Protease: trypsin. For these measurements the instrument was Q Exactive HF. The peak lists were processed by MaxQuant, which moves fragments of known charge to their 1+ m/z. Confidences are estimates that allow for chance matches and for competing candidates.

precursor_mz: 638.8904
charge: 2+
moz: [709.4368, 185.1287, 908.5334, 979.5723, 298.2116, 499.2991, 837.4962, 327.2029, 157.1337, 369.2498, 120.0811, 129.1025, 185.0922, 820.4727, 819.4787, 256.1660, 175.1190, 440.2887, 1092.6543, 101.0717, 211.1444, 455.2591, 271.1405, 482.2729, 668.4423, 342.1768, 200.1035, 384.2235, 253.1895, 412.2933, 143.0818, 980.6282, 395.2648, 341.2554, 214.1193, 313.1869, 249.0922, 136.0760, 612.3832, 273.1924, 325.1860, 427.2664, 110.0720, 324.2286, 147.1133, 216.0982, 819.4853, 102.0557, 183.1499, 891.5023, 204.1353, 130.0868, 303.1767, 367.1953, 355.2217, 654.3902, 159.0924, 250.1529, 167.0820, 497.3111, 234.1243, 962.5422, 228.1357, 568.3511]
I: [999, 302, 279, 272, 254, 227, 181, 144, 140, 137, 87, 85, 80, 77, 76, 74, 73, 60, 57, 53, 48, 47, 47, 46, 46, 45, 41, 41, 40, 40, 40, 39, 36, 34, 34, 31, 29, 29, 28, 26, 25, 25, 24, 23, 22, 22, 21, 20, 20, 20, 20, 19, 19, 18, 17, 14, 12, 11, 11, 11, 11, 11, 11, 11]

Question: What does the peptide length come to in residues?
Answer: A total of 12 residues.

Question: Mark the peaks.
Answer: imm Q (101.0717) | AA internal (143.0818) | a2 (157.1337) | y1 (175.1190) | PI-CO internal (183.1499) | b2 (185.1287) | AQ internal (200.1035) | PI internal (211.1444) | VQ internal (228.1357) | IAA internal (256.1660) | AAQ internal (271.1405) | b3 (298.2116) | y2 (303.1767) | PVQ internal (325.1860) | a4 (341.2554) | y6^2 (355.2217) | b4 (369.2498) | IAAQ internal (384.2235) | a5 (412.2933) | b5 (440.2887) | y4-NH3 (482.2729) | y4 (499.2991) | b6 (568.3511) | y5 (612.3832) | y6 (709.4368) | y7-NH3 (820.4727) | y7 (837.4962) | y8-NH3 (891.5023) | y8 (908.5334) | y9-NH3 (962.5422) | y9 (979.5723) | y10 (1092.6543)

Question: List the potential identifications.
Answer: ALIAAQPIPVQR (prob. 99%)